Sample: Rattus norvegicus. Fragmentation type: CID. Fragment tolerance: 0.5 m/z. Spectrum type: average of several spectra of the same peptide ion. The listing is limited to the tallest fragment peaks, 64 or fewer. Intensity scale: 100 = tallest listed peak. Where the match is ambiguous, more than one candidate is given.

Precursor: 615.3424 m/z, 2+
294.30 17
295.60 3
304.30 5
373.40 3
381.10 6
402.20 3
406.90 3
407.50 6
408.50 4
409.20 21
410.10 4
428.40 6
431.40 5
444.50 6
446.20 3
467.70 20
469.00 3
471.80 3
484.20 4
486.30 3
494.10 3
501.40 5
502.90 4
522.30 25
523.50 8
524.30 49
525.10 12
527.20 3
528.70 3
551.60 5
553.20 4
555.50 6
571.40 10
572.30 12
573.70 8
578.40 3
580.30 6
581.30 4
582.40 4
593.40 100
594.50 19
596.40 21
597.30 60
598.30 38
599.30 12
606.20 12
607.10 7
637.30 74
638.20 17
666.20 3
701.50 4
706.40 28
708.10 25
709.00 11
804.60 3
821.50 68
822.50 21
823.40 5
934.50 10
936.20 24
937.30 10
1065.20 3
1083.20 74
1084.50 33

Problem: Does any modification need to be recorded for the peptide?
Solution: Modified: yes (cyclisation to pyroglutamate on Q1).

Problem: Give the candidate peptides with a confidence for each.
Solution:
  Q[Gln->pyro-Glu]ALLDIADLFK [99%]

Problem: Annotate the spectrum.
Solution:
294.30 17 y2
295.60 3 ?
304.30 5 ?
373.40 3 ?
381.10 6 a4
402.20 3 ?
406.90 3 ?
407.50 6 ?
408.50 4 ?
409.20 21 b4
410.10 4 b4 M+1
428.40 6 ?
431.40 5 ?
444.50 6 ?
446.20 3 ?
467.70 20 y8++
469.00 3 ?
471.80 3 ?
484.20 4 ?
486.30 3 ?
494.10 3 ?
501.40 5 ?
502.90 4 ?
522.30 25 y4
523.50 8 ?
524.30 49 b5
525.10 12 ?
527.20 3 ?
528.70 3 ?
551.60 5 ?
553.20 4 ?
555.50 6 ?
571.40 10 ?
572.30 12 ?
573.70 8 ?
578.40 3 ?
580.30 6 ?
581.30 4 ?
582.40 4 ?
593.40 100 y5
594.50 19 y5 M+1
596.40 21 ?
597.30 60 ?
598.30 38 ?
599.30 12 ?
606.20 12 p-H2O++
607.10 7 ?
637.30 74 b6
638.20 17 b6 M+1
666.20 3 ?
701.50 4 ?
706.40 28 y6
708.10 25 ?
709.00 11 ?
804.60 3 ?
821.50 68 y7
822.50 21 y7 M+1
823.40 5 ?
934.50 10 y8
936.20 24 ?
937.30 10 ?
1065.20 3 ?
1083.20 74 ?
1084.50 33 ?